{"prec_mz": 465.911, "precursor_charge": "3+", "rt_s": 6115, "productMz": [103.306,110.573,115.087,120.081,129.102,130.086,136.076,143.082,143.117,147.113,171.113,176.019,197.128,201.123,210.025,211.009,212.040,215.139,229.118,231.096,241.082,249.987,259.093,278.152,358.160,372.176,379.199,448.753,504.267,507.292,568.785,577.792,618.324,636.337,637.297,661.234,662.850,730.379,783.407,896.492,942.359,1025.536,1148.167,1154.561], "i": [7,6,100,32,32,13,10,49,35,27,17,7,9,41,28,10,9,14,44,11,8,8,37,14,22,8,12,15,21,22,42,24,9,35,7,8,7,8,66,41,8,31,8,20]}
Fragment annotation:
- 147.113: y1 +K
- 278.152: y2 +M
- 379.199: y3 +T
- 507.292: y4 +K
- 636.337: y5 +E
- 783.407: y6 +F
- 896.492: y7 +L
- 448.753: y7++
- 1025.536: y8 +E
- 1154.561: y9 +E
- 577.792: y9++
- 662.850: y11++ +AV
- 143.082: b2 +AA
- 129.102: y1-H2O
- 130.086: y1-NH3
- 618.324: y5-H2O
- 504.267: y8-H2O++
- 568.785: y9-H2O++
- 115.087: a2
- 143.117: int(AV-CO)
- 171.113: int(AV)
- 201.123: int(VE-CO)
- 229.118: int(VE)
- 231.096: int(EE-CO)
- 241.082: int(EE-H2O)
- 259.093: int(EE)
- 358.160: int(VEE)
- 372.176: int(EEL)
- 120.081: Imm-F
Proposed sequence: AAVEELFEKTMK
Certainty: secure
Modifications: none
Bond coverage: 11 of 11
Neutral mass: 1394.711 Da

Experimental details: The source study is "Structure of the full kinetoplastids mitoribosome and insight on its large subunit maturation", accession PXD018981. Organisms in this study: Leishmania tarentolae and Trypanosoma cruzi cruzi. Proteins were subjected to digestion with trypsin. Mass spectrometer used: Q Exactive.